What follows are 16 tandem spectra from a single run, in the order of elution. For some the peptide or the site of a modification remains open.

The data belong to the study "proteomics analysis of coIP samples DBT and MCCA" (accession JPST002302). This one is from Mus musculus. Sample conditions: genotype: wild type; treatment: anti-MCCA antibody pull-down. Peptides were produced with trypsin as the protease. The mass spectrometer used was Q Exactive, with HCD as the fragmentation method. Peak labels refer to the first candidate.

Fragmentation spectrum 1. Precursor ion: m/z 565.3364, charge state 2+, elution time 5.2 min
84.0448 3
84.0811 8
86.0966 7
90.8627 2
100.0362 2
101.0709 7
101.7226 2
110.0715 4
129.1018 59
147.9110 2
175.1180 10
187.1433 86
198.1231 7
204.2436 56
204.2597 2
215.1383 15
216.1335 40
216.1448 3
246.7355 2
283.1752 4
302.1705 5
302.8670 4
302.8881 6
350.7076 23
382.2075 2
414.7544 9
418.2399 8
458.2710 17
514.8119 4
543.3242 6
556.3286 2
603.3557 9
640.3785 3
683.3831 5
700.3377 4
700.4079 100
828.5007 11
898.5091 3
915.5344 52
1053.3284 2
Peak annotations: y1 +R 175.1180, y4 +GSV 418.2399, y5 +K(cam) 603.3557, y6 +P 700.4079, y6²⁺ 350.7076, y7 +K 828.5007, y7²⁺ 414.7544, y8 +S 915.5344, y8²⁺ 458.2710, y9²⁺ +I 514.8119, b2 +TI 215.1383, b3 +S 302.1705, y6-NH3 683.3831, y8-NH3 898.5091, a2 187.1433, p-H2O²⁺ 556.3286, int SK-H2O 198.1231, int SK 216.1335, int PK(cam) 283.1752, immonium K-NH3 84.0811, immonium L/I 86.0966
Peptide candidates:
* TISKPK(cam)GSVR - 75%

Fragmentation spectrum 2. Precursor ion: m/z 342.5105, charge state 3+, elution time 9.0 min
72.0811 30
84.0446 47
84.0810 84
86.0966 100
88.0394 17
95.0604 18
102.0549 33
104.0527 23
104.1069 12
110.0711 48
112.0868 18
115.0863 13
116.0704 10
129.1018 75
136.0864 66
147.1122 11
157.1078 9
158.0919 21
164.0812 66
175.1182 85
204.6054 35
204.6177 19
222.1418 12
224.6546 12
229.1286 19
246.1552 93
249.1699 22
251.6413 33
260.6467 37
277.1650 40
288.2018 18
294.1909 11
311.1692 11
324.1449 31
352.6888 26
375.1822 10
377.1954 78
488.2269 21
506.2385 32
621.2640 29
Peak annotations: y1 +R 175.1182, y2 +A 246.1552, y3 +M 377.1954, y4 +E 506.2385, y5 +D 621.2640, y6²⁺ +K 375.1822, b1 +(+26)-H 164.0812, b2 +L 277.1650, b4²⁺ +KD 260.6467, y1-H2O 157.1078, y1-NH3 158.0919, y2-NH3 229.1286, y4-H2O 488.2269, b4-H2O²⁺ 251.6413, a1 136.0864, a2 249.1699, immonium E-H2O 84.0446, immonium K-NH3 84.0810, immonium L/I 86.0966, immonium D 88.0394, immonium E 102.0549, immonium M 104.0527, immonium H 110.0711, immonium R-NH3 112.0868
Peptide candidates:
* (+26)-HLKDEMAR - 90%
Mods: an acetaldehyde adduct on the N-terminus; Matched intensity: 75%; Bond coverage: 7 of 7; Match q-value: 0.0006; Source protein: Desmin (Des, P31001); Residues: 375-382

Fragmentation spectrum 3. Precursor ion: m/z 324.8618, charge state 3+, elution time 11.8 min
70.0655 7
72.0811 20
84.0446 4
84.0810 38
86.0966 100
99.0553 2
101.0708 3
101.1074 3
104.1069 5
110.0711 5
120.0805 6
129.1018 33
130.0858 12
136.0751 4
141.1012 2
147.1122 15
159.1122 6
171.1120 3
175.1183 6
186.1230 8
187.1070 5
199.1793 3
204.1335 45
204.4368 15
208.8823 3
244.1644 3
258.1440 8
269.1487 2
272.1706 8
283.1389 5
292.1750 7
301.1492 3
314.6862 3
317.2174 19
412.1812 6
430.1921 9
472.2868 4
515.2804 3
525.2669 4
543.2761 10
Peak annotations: y1 +K 147.1122, y2 +G 204.1335, y3 +I 317.2174, y3²⁺ 159.1122, b3 +GDK 301.1492, b4 +E 430.1921, b5 +L 543.2761, y1-H2O 129.1018, y1-NH3 130.0858, y2-H2O 186.1230, y2-NH3 187.1070, b3-H2O 283.1389, b4-H2O 412.1812, b5-H2O 525.2669, a5 515.2804, int IG 171.1120, int KE 258.1440, immonium E-H2O 84.0446, immonium K-NH3 84.0810, immonium L/I 86.0966, immonium K 101.1074
Peptide candidates:
* GDKELLIGK - 90%
Mods: none; Matched intensity: 75%; Bond coverage: 6 of 8

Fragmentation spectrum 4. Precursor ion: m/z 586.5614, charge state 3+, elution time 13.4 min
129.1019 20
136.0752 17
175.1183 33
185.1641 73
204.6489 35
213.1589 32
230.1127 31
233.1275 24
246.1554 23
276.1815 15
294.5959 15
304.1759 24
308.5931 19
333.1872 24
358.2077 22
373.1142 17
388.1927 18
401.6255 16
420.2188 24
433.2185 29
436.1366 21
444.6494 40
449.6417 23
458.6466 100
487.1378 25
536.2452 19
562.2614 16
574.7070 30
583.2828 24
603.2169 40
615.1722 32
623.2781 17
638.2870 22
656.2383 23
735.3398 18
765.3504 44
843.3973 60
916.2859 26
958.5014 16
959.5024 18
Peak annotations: y1 +R 175.1183, y2 +A 246.1554, y3 +S 333.1872, y4 +S 420.2188, y5 +Y 583.2828, y7 +PY 843.3973, b2 +RF 304.1759, b3 +E 433.2185, b4 +E(fe) 615.1722, a2 276.1815, immonium Y 136.0752
Peptide candidates:
* RFEEEGNPYYSSAR and an iron(III) ion in place of three protons (+52.911 Da), position not fixed by the fragments - 90%
Source protein: Methylcrotonoyl-CoA carboxylase beta chain, mitochondrial (Mccc2, Q3ULD5); Residues: 512-525

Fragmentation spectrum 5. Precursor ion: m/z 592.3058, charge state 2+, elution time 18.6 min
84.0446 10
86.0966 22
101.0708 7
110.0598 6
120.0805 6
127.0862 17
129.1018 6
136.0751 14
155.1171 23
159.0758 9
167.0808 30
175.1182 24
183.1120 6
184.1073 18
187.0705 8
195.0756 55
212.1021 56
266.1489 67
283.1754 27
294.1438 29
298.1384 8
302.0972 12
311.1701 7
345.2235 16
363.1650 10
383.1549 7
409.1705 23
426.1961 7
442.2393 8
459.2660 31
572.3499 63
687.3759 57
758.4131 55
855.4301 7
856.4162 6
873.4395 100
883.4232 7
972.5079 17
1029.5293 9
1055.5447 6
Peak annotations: y1 +R 175.1182, y3 +GL 345.2235, y4 +N 459.2660, y5 +I 572.3499, y6 +D 687.3759, y7 +A 758.4131, y8 +D 873.4395, y9 +V 972.5079, y10 +G 1029.5293, b2 +(+26)-QG 212.1021, b3 +V 311.1701, b4 +D 426.1961, y4-NH3 442.2393, y8-H2O 855.4301, y8-NH3 856.4162, b2-NH3 195.0756, b3-NH3 294.1438, b4-NH3 409.1705, a1 127.0862, a2 184.1073, a3 283.1754, int DA-CO 159.0758, int DA 187.0705, int DAD 302.0972, immonium Q-NH3 84.0446, immonium L/I 86.0966, immonium Q 101.0708
Peptide candidates:
* (+26)-QGVDADINGLR - 80%

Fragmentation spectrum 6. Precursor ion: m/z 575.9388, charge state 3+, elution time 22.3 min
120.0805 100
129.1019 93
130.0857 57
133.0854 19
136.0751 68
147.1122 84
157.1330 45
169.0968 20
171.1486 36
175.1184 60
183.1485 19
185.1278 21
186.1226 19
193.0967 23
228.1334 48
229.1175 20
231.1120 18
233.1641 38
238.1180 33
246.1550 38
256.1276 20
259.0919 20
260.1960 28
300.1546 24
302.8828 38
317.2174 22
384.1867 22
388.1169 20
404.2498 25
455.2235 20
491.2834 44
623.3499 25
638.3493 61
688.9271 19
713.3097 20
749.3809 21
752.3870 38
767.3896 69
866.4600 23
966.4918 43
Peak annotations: y1 +K 147.1122, y2 +L 260.1960, y3 +G 317.2174, y4 +S 404.2498, y5 +S 491.2834, y6 +F 638.3493, y7 +E 767.3896, y8 +V 866.4600, b2 +(ac)-NV 256.1276, b3 +Q 384.1867, b4 +A 455.2235, b6 +EE 713.3097, y1-H2O 129.1019, y1-NH3 130.0857, y7-H2O 749.3809, b2-H2O 238.1180, a2 228.1334, int VE 229.1175, int EE 259.0919, immonium F 120.0805
Peptide candidates:
* (ac)-NVQAEEM(ox)VEFSSGLK - 85%
Mods: acetylation on the N-terminus and oxidation on M7; Matched intensity: 57%; Bond coverage: 12 of 14; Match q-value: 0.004; Source protein: ATP synthase F(1) complex subunit alpha, mitochondrial (Atp5f1a, Q03265); Residues: 89-103

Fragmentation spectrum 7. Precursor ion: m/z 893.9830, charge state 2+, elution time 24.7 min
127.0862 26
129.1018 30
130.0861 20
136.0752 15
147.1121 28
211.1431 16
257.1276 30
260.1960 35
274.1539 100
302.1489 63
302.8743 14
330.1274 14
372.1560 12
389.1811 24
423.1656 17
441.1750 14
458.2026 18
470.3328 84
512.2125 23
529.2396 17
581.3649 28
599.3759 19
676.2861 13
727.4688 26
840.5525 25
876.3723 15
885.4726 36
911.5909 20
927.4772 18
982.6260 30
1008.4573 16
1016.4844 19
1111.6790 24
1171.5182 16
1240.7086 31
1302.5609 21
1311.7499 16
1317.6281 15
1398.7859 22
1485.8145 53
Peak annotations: y1 +K 147.1121, y2 +I 260.1960, y4 +PI 470.3328, y5 +E 599.3759, y6 +K 727.4688, y7 +L 840.5525, y8 +A 911.5909, y9 +A 982.6260, y10 +E 1111.6790, y11 +E 1240.7086, y12 +A 1311.7499, y13 +S 1398.7859, y14 +S 1485.8145, b2 +(+26)-QF 302.1489, b3 +S 389.1811, b6 +SAE 676.2861, b8 +EA 876.3723, b12 1317.6281, y1-H2O 129.1018, y1-NH3 130.0861, y5-H2O 581.3649, b3-NH3 372.1560, b4-H2O 458.2026, b5-H2O 529.2396, a1 127.0862, a2 274.1539, p-NH3²⁺ 885.4726, int PI 211.1431, int AEE 330.1274
Peptide candidates:
* (+26)-QFSSAEEAALKEPIIK - 90%
Mods: an acetaldehyde adduct on the N-terminus; Matched intensity: 81%; Bond coverage: 13 of 15; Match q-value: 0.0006; Source protein: Methylcrotonoyl-CoA carboxylase beta chain, mitochondrial (Mccc2, Q3ULD5); Residues: 496-511

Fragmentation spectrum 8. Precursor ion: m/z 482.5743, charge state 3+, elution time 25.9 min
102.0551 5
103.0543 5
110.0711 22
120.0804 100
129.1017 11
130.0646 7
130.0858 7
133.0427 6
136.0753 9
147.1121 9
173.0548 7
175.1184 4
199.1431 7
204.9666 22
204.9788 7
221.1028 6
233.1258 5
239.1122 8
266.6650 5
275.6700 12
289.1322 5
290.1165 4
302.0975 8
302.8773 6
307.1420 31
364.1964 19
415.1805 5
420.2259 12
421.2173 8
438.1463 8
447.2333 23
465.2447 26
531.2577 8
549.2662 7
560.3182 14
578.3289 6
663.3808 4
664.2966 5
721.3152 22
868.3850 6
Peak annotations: y1 +K 147.1121, y2 +C(cam) 307.1420, y3 +L 420.2259, y4 +E 549.2662, y5 +D 664.2966, y6 +G 721.3152, y7 +F 868.3850, b3 +(+26)-SLH 364.1964, b4 +T 465.2447, b4²⁺ 233.1258, b5 +L 578.3289, y1-H2O 129.1017, y1-NH3 130.0858, y2-H2O 289.1322, y2-NH3 290.1165, y4-H2O 531.2577, b4-H2O 447.2333, b5-H2O 560.3182, a2 199.1431, int GD 173.0548, int HT-H2O 221.1028, int HT 239.1122, int GDE 302.0975, int GDEL 415.1805, immonium E 102.0551, immonium H 110.0711, immonium F 120.0804, immonium C(cam) 133.0427
Peptide candidates:
* (+26)-SLHTLFGDELC(cam)K - 90%
Mods: an acetaldehyde adduct on the N-terminus and carbamidomethylation on C11; Matched intensity: 80%; Bond coverage: 9 of 11; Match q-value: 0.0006; Source protein: Albumin (ALB, P02769); Residues: 89-100

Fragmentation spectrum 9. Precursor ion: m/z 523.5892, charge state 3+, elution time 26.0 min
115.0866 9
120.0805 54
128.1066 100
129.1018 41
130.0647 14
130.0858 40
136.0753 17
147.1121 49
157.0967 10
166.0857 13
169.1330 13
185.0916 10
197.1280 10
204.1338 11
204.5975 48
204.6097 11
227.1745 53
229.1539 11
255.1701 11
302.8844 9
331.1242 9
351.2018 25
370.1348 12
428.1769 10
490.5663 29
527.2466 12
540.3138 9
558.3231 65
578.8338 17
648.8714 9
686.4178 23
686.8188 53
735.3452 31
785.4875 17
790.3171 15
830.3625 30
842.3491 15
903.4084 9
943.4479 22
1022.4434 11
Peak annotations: y1 +K 147.1121, y3 +GF 351.2018, y8 830.3625, y9 +L 943.4479, y13²⁺ 686.8188, y14²⁺ +P 735.3452, y14³⁺ 490.5663, b2 +VP 197.1280, b5 +SEN 527.2466, y1-H2O 129.1018, y1-NH3 130.0858, a2 169.1330, int SEN 331.1242, int PSEN 428.1769, immonium F 120.0805
Peptide candidates:
* VPSENVLGEVGDGFK with a sodium ion in place of a proton (+21.982 Da); the site is not settled - 90%
Source protein: Very long-chain specific acyl-CoA dehydrogenase, mitochondrial (Acadvl, P50544); Residues: 318-332

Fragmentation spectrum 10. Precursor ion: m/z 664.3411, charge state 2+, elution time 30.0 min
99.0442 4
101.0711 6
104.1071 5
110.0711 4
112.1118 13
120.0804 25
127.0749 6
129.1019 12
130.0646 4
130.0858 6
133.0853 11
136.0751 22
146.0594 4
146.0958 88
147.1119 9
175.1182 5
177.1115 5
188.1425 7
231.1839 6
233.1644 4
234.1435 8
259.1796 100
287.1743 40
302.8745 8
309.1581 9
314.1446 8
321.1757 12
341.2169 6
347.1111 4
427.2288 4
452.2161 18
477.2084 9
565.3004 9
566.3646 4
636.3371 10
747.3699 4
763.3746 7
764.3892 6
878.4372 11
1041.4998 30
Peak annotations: y1 +K 147.1119, y2 +S 234.1435, y3 +S 321.1757, y4 +M 452.2161, y5 +I 565.3004, y6 +A 636.3371, y7 +Q 764.3892, y8 +N 878.4372, y9 +Y 1041.4998, b2 +(+26)-IF 287.1743, b6 763.3746, y1-H2O 129.1019, y1-NH3 130.0858, y7-NH3 747.3699, a1 112.1118, a2 259.1796, int NQA 314.1446, int NQAI 427.2288, int YNQA 477.2084, immonium Q 101.0711, immonium F 120.0804, immonium Y 136.0751
Peptide candidates:
* (+26)-IFYNQAIMSSK - 80%

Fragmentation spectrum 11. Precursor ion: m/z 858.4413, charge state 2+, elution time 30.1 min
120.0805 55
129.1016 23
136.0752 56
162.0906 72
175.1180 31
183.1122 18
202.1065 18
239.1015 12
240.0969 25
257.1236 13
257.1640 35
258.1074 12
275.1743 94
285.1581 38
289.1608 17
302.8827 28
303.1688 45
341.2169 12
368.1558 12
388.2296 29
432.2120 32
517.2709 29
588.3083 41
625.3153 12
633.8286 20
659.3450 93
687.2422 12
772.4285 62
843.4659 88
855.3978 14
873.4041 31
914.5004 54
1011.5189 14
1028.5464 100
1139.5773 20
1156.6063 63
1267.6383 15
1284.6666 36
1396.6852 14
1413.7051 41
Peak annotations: y1 +R 175.1180, y2 +N 289.1608, y3 +V 388.2296, y4 +E 517.2709, y5 +A 588.3083, y6 +A 659.3450, y7 +L 772.4285, y8 +A 843.4659, y9 +A 914.5004, y10 +N 1028.5464, y11 +Q 1156.6063, y12 +Q 1284.6666, y13 +E 1413.7051, b2 +(ac)-FL 303.1688, b3 +E 432.2120, b7 873.4041, y10-NH3 1011.5189, y11-NH3 1139.5773, y12-NH3 1267.6383, y12-H2O²⁺ 633.8286, y13-NH3 1396.6852, b2-H2O 285.1581, b7-H2O 855.3978, a1 162.0906, a2 275.1743, int EQ-H2O 240.0969, int QQ 257.1236, int EQ 258.1074, immonium F 120.0805
Peptide candidates:
* (ac)-FLEQQNAALAAEVNR - 55%

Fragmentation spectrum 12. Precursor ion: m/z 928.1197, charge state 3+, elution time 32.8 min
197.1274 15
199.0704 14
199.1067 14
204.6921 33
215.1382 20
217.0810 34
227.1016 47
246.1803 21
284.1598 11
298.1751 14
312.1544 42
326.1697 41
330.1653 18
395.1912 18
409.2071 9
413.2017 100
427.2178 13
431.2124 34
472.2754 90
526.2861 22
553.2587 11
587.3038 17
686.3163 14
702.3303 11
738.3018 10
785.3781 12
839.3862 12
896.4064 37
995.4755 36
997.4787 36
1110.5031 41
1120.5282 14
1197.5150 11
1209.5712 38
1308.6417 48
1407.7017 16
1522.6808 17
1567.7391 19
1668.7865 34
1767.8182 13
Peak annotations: b4 431.2124, b3-H2O 284.1598, b4-H2O 413.2017, b5-H2O 526.2861, b10-H2O 997.4787
Peptide candidates:
* TVTQ(deam)LVAEDGSRVYVVGTAHFSDDSK - 25%

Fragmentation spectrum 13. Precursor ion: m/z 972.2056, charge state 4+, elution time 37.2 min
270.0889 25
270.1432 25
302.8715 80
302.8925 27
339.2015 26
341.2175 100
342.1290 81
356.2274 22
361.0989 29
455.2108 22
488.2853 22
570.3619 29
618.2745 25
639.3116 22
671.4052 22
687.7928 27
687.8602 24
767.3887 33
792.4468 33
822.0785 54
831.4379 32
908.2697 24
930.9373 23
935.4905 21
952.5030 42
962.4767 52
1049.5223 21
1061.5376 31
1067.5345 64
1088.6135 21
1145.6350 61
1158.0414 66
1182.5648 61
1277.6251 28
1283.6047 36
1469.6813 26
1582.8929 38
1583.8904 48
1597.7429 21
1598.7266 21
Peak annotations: y6 767.3887, y8 +GK 952.5030, y9 +N(deam) 1067.5345, y13 1597.7429, b3 +KQV 356.2274, b5 +TL 570.3619, b6 +T 671.4052, b7 +C(cam) 831.4379, b8 +M 962.4767, b9 +V 1061.5376, b11 +TD 1277.6251, b11²⁺ 639.3116, y8-NH3 935.4905, y9-H2O 1049.5223, b3-NH3 339.2015, int PED 342.1290, int PEDI 455.2108, int PEDIY 618.2745
Peptide candidates:
* KQVTLTC(cam)MVTDFM(ox)PEDIYVEWTNN(deam)GKTELNYK via the M+1 peak - 90%
Mods: carbamidomethylation on C7, oxidation on M13 and deamidation on N24; Matched intensity: 40%; Bond coverage: 11 of 31

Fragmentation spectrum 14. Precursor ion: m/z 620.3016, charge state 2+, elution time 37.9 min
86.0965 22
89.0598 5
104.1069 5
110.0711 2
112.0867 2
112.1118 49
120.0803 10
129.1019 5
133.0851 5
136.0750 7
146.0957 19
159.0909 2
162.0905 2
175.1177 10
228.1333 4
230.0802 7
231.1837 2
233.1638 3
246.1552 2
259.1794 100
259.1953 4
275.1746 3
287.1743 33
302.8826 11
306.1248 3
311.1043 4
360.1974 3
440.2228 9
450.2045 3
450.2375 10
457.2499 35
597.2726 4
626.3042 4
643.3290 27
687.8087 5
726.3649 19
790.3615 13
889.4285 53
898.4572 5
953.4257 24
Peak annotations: y1 +R 175.1177, y2 +A 246.1552, y3 +N 360.1974, y4 +P 457.2499, y5 +W 643.3290, y6 +M(ox) 790.3615, y7 +Y 953.4257, b2 +(+26)-FL 287.1743, b3 +Y 450.2375, b4 +M(ox) 597.2726, y4-NH3 440.2228, y5-NH3 626.3042, y6-CH4SO 726.3649, y7-CH4SO 889.4285, a1 146.0957, a2 259.1794, int YM(ox) 311.1043, immonium L/I 86.0965, immonium R-NH3 112.0867, immonium F 120.0803, immonium Y 136.0750, immonium W 159.0909
Peptide candidates:
* (+26)-FLYM(ox)WPNAR - 85%
Mods: an acetaldehyde adduct on the N-terminus and oxidation on M4; Matched intensity: 77%; Bond coverage: 7 of 8; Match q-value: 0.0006; Source protein: Methylcrotonoyl-CoA carboxylase beta chain, mitochondrial (Mccc2, Q3ULD5); Residues: 461-469

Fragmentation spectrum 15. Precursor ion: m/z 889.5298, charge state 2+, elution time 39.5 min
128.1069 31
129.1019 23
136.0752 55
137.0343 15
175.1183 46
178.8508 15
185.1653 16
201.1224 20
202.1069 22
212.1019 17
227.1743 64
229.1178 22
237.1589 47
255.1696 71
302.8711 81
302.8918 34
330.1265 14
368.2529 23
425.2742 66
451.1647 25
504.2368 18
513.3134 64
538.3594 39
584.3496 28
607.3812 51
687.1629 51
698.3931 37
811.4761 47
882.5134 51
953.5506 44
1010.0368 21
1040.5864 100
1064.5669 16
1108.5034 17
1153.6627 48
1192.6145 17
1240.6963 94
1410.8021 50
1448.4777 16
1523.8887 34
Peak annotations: y1 +R 175.1183, y4 +PIQ 513.3134, y5 +A 584.3496, y6 +N 698.3931, y7 +L 811.4761, y8 +A 882.5134, y9 +A 953.5506, y10 +S 1040.5864, y11 +L 1153.6627, y12 +S 1240.6963, y14 +GL 1410.8021, y15 +L 1523.8887, b2 +(ac)-LV 255.1696, b3 +L 368.2529, b4 +G 425.2742, b5 +L 538.3594, b2-H2O 237.1589, b6-H2O 607.3812, a1 128.1069, a2 227.1743, int LS 201.1224
Peptide candidates:
* (ac)-LVLGLSLSAALNAPIQR - 85%
Mods: acetylation on the N-terminus; Matched intensity: 68%; Bond coverage: 13 of 16; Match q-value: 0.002; Source protein: Methylcrotonoyl-CoA carboxylase beta chain, mitochondrial (Mccc2, Q3ULD5); Residues: 539-555

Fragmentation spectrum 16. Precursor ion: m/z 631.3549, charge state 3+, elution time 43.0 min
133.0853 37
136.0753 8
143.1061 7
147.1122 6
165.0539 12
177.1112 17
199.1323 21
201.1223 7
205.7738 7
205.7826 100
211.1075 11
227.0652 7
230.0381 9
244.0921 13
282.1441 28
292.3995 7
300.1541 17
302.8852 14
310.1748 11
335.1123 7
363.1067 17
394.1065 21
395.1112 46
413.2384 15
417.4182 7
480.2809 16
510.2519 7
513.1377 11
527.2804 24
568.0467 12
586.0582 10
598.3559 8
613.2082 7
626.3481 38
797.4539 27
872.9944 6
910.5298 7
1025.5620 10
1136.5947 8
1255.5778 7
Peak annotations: y1 +K 147.1122, y2 +Y 310.1748, y4 +GL 480.2809, y7 +GLF 797.4539, y8 +L 910.5298, y9 +D 1025.5620, b3 +(ac)-VSA 300.1541, b4 +L 413.2384, b5 +N 527.2804, b6 +V 626.3481, y10-NH3 1136.5947, b2-H2O 211.1075, b3-H2O 282.1441, b5-NH3 510.2519, a2 201.1223, a6 598.3559, immonium Y 136.0753
Peptide candidates:
* (ac)-VSALNVLQDLGLFGLYK - 90%
Mods: acetylation on the N-terminus; Matched intensity: 38%; Bond coverage: 10 of 16; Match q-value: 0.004; Source protein: Electrogenic aspartate/glutamate antiporter SLC25A12, mitochondrial (Slc25a12, Q8BH59); Residues: 466-482